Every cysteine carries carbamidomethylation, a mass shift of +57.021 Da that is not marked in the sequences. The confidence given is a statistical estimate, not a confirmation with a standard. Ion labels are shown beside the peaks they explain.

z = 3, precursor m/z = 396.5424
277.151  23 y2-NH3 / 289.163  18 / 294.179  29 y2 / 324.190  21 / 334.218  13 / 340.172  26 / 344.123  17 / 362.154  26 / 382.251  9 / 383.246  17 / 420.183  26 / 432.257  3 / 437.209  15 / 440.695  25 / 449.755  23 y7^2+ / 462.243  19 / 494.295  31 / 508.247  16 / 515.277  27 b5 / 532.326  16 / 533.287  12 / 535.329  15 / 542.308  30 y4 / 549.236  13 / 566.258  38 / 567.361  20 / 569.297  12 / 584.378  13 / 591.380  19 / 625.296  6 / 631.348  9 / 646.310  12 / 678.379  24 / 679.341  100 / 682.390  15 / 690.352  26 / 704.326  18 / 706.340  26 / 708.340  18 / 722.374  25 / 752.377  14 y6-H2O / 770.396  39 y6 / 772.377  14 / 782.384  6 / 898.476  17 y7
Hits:
  STTKPMFTFK (0.98)
Mods: none | Chemical formula: C55H86N12O15S | Precursor mass error: -0.2 ppm | Intensity explained: 21% | Source protein: Synaptopodin-2 (SYNPO2, Q9UMS6) | Precursor neutral mass: 1186.605 Da

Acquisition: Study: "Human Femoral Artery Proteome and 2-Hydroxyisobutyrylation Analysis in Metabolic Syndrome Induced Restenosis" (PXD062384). The origin of the sample is Homo sapiens. The peptides result from digestion with trypsin. Instrument | timsTOF Pro. Peaks come from MaxQuant's processed lists, in which most multiply charged fragments are given as 1+.